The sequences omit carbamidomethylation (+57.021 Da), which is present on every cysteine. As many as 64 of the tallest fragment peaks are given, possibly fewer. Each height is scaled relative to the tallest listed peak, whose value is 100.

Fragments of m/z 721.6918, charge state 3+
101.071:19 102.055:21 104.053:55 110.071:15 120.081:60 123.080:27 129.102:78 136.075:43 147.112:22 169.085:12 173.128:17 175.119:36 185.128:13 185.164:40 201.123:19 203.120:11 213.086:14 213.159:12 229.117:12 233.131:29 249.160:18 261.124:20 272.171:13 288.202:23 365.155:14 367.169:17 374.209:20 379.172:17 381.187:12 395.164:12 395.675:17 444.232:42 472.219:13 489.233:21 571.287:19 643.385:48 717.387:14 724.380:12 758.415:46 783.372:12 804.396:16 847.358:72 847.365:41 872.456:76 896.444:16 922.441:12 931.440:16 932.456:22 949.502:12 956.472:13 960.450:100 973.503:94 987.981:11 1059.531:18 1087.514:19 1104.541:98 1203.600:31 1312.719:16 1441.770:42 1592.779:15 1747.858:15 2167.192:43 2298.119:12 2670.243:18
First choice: M(ox)LLDPM(ox)GGIVMTNDGNAILR
ID confidence: high
Mods: oxidation on M1 and oxidation on M6 | Formula: C90H155N25O30S3 | Monoisotopic mass: 2162.0534 Da | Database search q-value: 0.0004 | Order not shown by the fragments: M1-L2, P5-G8, G15-I18
Interpreted peaks: immonium M = 104.05, y1 = 175.12, internal AI = 185.13, internal IV-CO = 185.16, internal LD-CO = 201.12, internal DP = 213.09, internal IV = 213.16, internal LD = 229.12, a2 = 233.13, b2 = 261.12, y2 = 288.20, b3 = 374.21, internal PM(ox)GGI = 472.22, b4 = 489.23, internal PM(ox)GGIV = 571.29, y6 = 643.39, y7 = 758.42, b8-CH4SO = 783.37, b8 = 847.37, y8 = 872.46, a9 = 932.46, y9-NH3 = 956.47, b9 = 960.45, y9 = 973.50, y10-NH3 = 1087.51, y10 = 1104.54, y11 = 1203.60

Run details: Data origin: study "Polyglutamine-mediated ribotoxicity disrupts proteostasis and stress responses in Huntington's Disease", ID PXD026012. The study covers Homo sapiens and Mus musculus. The study asks how polyglutamine-expanded huntingtin disrupts translation, leading to ribosome pausing, collisions and eIF5A depletion in Huntington's disease models. Proteomics was done on isolated polysomes, including RNase-digested polysomes, and on detergent-resistant aggregate fractions from HD mouse brain and cultured cells. Recorded for this sample: method: HCD, Orbitrap MS/MS peak list (MaxQuant). Digested with trypsin. Where isotope peaks gave a fragment's charge, it was converted to its singly charged m/z.